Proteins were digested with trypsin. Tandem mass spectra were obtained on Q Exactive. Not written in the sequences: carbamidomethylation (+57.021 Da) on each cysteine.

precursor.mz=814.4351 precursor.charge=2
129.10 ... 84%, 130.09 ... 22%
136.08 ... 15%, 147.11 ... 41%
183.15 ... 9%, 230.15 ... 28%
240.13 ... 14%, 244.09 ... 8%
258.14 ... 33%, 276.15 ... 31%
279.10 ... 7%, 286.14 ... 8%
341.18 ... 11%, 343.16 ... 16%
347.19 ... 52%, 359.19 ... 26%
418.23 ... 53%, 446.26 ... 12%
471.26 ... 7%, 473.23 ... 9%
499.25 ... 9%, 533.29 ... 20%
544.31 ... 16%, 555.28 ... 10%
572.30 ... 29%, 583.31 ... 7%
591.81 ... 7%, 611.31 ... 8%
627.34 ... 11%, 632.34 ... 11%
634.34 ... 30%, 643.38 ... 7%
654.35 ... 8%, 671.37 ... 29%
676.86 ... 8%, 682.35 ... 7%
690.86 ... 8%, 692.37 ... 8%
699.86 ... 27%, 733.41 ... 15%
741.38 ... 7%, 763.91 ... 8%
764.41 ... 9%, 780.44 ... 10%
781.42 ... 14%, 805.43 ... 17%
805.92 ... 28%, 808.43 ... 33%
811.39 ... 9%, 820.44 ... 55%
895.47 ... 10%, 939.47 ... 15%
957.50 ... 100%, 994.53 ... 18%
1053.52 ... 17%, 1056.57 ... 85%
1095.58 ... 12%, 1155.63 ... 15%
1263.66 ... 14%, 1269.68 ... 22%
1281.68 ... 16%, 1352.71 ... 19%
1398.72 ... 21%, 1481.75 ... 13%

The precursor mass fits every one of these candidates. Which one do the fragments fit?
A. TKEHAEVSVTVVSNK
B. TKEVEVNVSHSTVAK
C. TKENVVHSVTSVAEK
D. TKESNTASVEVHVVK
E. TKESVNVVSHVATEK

The answer is TKENVVHSVTSVAEK, option C. b and y ions matched to peaks: 9 for A, 9 for B, 29 for C, 9 for D and 12 for E.

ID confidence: almost certain, 99%
Annotation: 129.10 y1-18, 130.09 y1-17, 147.11 y1, 230.15 b2, 244.09 internal EN, 258.14 y2-18, 276.15 y2, 341.18 b3-18, 343.16 internal ENV, 347.19 y3, 359.19 b3, 446.26 y4, 473.23 b4, 533.29 y5, 544.31 a5, 555.28 b5-17, 572.30 b5, 591.81 b11^2, 632.34 b12-18^2, 634.34 y6, 671.37 b6, 676.86 b13^2, 690.86 y13-18^2, 699.86 y13^2, 733.41 y7, 741.38 b14^2, 763.91 y14^2, 764.41 y14^2 iso1, 780.44 a7, 805.43 precursor-18^2, 805.92 precursor-17^2, 808.43 b7, 820.44 y8, 957.50 y9, 994.53 b9, 1056.57 y10, 1095.58 b10, 1155.63 y11, 1263.66 b12-18, 1269.68 y12, 1281.68 b12, 1352.71 b13, 1398.72 y13, 1481.75 b14